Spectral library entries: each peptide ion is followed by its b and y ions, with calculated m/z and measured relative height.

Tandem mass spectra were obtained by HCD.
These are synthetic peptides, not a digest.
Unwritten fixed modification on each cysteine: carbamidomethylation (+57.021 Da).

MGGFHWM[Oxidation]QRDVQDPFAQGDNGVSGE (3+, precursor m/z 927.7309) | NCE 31
(148.060, 0.54) (y1),
(205.082, 0.40) (y2),
(292.114, 0.57) (y3),
(530.218, 0.22) (b5),
(716.297, 0.06) (b6),
(734.295, 0.07) (y8),
(745.327, 0.29) (b12^2),
(802.840, 1.00) (b13^2),
(851.367, 0.18) (b14^2),
(924.901, 0.51) (b15^2),
(960.419, 0.54) (b16^2),
(1024.449, 0.29) (b17^2),
(1110.473, 0.07) (b19^2),
(1167.494, 0.14) (b20^2),
(1196.005, 0.32) (b21^2),
(1245.539, 0.15) (b22^2)

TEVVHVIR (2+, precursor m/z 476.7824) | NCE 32
(175.119, 0.16) (y1),
(231.098, 1.00) (b2),
(262.669, 0.38) (y4^2),
(288.203, 0.11) (y2),
(312.203, 0.19) (y5^2),
(330.166, 0.30) (b3),
(361.737, 0.19) (y6^2),
(387.271, 0.27) (y3),
(426.259, 0.08) (y7^2),
(429.234, 0.02) (b4),
(524.330, 0.89) (y4),
(566.293, 0.05) (b5),
(623.399, 0.79) (y5),
(665.362, 0.03) (b6),
(722.467, 0.72) (y6),
(778.446, 0.01) (b7),
(851.510, 0.07) (y7)

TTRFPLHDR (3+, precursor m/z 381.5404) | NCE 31
(175.119, 0.49) (y1),
(214.106, 0.40) (y3^2),
(253.640, 0.15) (b4^2),
(290.146, 0.32) (y2),
(302.166, 0.20) (b5^2),
(319.174, 0.06) (y5^2),
(359.204, 0.21) (b3),
(427.205, 1.00) (y3),
(470.759, 0.10) (y7^2),
(506.272, 0.71) (b4),
(521.283, 0.36) (y8^2),
(540.289, 0.21) (y4),
(603.325, 0.03) (b5),
(637.342, 0.11) (y5),
(716.409, 0.17) (b6),
(784.410, 0.03) (y6)

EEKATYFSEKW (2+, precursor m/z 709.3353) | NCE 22
(205.097, 0.47) (y1),
(259.092, 0.18) (b2),
(333.192, 0.55) (y2),
(387.187, 0.17) (b3),
(458.225, 0.31) (b4),
(462.235, 0.14) (y3),
(549.267, 0.46) (y4),
(559.272, 0.24) (b5),
(580.293, 1.00) (y9^2),
(607.290, 0.60) (b10^2),
(644.814, 0.79) (y10^2),
(696.335, 0.35) (y5),
(722.336, 0.20) (b6),
(859.398, 0.44) (y6),
(869.404, 0.22) (b7),
(956.436, 0.13) (b8),
(960.446, 0.64) (y7),
(1031.483, 0.81) (y8),
(1085.479, 0.58) (b9),
(1159.578, 0.19) (y9),
(1213.573, 0.40) (b10)

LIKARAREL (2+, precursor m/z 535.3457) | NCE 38
(227.175, 0.03) (b2),
(358.214, 0.02) (y6^2),
(405.277, 0.04) (b7^2),
(422.262, 0.06) (y7^2),
(469.798, 0.05) (b8^2),
(478.804, 1.00) (y8^2),
(488.283, 0.04) (y4),
(715.421, 0.03) (y6),
(843.516, 0.04) (y7)

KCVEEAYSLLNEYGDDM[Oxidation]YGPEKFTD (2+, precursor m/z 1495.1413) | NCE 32
(289.133, 0.65) (b2),
(388.201, 0.61) (b3),
(510.256, 1.00) (y4),
(517.244, 0.38) (b4),
(646.286, 0.57) (b5),
(717.324, 0.79) (b6),
(736.351, 0.66) (y6),
(793.373, 0.72) (y7),
(880.387, 0.52) (b7),
(956.436, 0.26) (y8),
(967.419, 0.40) (b8),
(1080.503, 0.25) (b9),
(1193.587, 0.30) (b10),
(1218.498, 0.17) (y10)

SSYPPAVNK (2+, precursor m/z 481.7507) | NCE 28
(147.113, 0.02) (y1),
(175.071, 0.06) (b2),
(261.156, 0.02) (y2),
(264.661, 0.01) (y5^2),
(313.187, 0.32) (y6^2),
(338.135, 0.02) (b3),
(360.224, 0.02) (y3),
(394.719, 0.09) (y7^2),
(431.261, 0.01) (y4),
(435.187, 0.01) (b4),
(528.314, 0.25) (y5),
(625.367, 1.00) (y6),
(702.346, 0.01) (b7),
(788.430, 0.10) (y7),
(875.462, 0.01) (y8)

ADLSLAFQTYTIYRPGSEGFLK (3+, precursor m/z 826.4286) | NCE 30
(147.113, 0.14) (y1),
(187.071, 0.08) (b2),
(260.197, 0.08) (y2),
(300.155, 0.17) (b3),
(387.187, 0.19) (b4),
(464.287, 0.06) (y4),
(500.271, 0.11) (b5),
(571.309, 0.08) (b6),
(684.370, 0.12) (y12^2),
(765.901, 0.13) (y13^2),
(816.425, 0.32) (y14^2),
(834.436, 0.21) (y8),
(880.454, 0.49) (y15^2),
(947.483, 0.10) (b9),
(953.989, 0.75) (y16^2),
(989.507, 1.00) (y17^2),
(1046.049, 0.30) (y18^2),
(1089.565, 0.36) (y19^2),
(1110.547, 0.06) (b10),
(1146.107, 0.07) (y20^2),
(1153.600, 0.11) (y10),
(1266.684, 0.11) (y11),
(1367.732, 0.12) (y12),
(1530.795, 0.06) (y13)

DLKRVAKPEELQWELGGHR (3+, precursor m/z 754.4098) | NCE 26
(175.119, 0.28) (y1),
(312.178, 0.04) (y2),
(369.199, 0.08) (y3),
(406.261, 0.09) (b7^2),
(426.221, 0.41) (y4),
(427.717, 0.04) (y7^2),
(454.787, 0.05) (b8^2),
(491.746, 0.06) (y8^2),
(513.314, 0.03) (b4),
(519.309, 0.15) (b9^2),
(539.305, 0.40) (y5),
(548.288, 0.07) (y9^2),
(583.830, 0.34) (b10^2),
(612.810, 0.04) (y10^2),
(640.372, 0.73) (b11^2),
(668.347, 0.53) (y6),
(683.420, 0.12) (b6),
(704.401, 1.00) (b12^2),
(725.857, 0.39) (y12^2),
(789.905, 0.07) (y13^2),
(797.441, 0.44) (b13^2),
(811.515, 0.34) (b7),
(854.427, 0.76) (y7),
(861.962, 0.34) (b14^2),
(874.958, 0.03) (y15^2),
(918.504, 0.20) (b15^2),
(947.015, 0.05) (b16^2),
(975.526, 0.04) (b17^2),
(982.485, 0.34) (y8),
(1044.055, 0.07) (b18^2),
(1095.569, 0.11) (y9),
(1166.653, 0.05) (b10),
(1224.612, 0.05) (y10)